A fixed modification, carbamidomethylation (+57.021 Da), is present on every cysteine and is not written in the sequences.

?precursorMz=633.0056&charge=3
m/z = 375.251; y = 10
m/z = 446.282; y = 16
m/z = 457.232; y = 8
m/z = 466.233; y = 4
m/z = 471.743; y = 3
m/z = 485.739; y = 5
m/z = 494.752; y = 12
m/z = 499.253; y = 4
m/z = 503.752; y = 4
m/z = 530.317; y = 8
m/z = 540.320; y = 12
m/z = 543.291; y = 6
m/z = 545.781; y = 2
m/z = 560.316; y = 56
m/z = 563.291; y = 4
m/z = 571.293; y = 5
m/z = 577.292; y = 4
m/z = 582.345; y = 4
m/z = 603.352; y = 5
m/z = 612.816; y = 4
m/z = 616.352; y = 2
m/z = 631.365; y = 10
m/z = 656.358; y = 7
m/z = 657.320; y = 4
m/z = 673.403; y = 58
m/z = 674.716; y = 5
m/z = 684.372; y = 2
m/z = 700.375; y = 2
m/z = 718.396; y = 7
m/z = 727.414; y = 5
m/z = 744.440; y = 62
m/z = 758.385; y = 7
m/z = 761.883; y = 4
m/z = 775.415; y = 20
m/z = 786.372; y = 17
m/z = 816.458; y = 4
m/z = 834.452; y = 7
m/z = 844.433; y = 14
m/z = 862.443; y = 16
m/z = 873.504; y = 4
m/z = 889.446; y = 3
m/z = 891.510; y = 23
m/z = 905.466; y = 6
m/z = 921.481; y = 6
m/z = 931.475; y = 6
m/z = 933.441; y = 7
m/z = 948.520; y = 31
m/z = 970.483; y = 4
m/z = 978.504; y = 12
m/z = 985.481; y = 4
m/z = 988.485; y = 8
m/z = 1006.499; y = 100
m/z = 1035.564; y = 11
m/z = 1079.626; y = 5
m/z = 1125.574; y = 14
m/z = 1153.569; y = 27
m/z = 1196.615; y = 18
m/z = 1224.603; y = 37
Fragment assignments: 560.316 is y5, 673.403 is y6, 744.440 is y7, 891.510 is y8, 948.520 is y9, 1035.564 is y10, 530.317 is b4, 631.365 is b5, 718.396 is b6, 775.415 is b7, 862.443 is b8, 1006.499 is b10, 503.752 is b10^2, 1153.569 is b11, 577.292 is b11^2, 1224.603 is b12, 761.883 is b15^2, 543.291 is y5-17, 727.414 is y7-17, 873.504 is y8-18, 700.375 is b6-18, 758.385 is b7-17, 844.433 is b8-18, 931.475 is b9-18, 466.233 is b9-18^2, 988.485 is b10-18, 494.752 is b10-18^2, 834.452 is a8, 978.504 is a10, 1125.574 is a11, 1196.615 is a12
What it could be:
#1 RPYLTSGSSGFALNAISR | 0.99
Modified residues: none | Calculated monoisotopic mass: 1895.9854 Da | Precursor error: +5.1 ppm | Bonds covered: 11 of 17 | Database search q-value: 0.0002 | Neutral mass: 1895.995 Da

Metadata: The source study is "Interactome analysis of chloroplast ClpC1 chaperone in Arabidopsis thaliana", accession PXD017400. The sample originates from Arabidopsis thaliana. The digestion used trypsin. Acquisition was done on Q Exactive.